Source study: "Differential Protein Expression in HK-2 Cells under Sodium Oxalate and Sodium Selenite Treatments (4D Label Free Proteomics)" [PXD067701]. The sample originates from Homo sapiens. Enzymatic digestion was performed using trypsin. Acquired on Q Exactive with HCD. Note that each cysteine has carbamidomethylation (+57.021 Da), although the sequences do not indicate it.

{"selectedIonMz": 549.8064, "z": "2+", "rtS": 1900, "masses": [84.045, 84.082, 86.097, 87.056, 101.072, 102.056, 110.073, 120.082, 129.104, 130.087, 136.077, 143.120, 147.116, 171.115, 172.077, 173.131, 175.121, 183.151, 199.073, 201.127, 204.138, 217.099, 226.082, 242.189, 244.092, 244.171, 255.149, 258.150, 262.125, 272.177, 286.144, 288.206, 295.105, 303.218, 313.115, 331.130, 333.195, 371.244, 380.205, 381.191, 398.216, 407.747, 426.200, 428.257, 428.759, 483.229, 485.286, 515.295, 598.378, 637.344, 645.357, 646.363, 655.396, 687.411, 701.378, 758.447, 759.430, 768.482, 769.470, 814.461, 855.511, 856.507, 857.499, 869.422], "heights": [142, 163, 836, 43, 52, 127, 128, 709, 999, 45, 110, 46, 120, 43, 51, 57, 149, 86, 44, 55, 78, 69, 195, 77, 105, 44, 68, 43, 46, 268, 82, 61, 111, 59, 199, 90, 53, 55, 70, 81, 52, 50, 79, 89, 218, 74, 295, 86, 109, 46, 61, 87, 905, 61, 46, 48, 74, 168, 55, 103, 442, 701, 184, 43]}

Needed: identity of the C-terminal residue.
The residue is arginine (R).

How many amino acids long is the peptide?
The peptide is 10 residues long.

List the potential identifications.
ENSLGINVPR
Est. probability: 0.99
Not ruled out: none close

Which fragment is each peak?
imm E-H2O: 84.045
imm L/I: 86.097
imm N: 87.056
a1: 102.056
int LG-CO: 143.120
int LG: 171.115
int SL-CO: 173.131
y1: 175.121
int SL: 201.127
b2-H2O: 226.082
b2: 244.092
y2-NH3: 255.149
int SLG: 258.150
y2: 272.177
b3-H2O: 313.115
b3: 331.130
y3: 371.244
b4-H2O: 426.200
y8^2: 428.257
b5-H2O: 483.229
y4: 485.286
y5: 598.378
y6: 655.396
y7: 768.482
y8: 855.511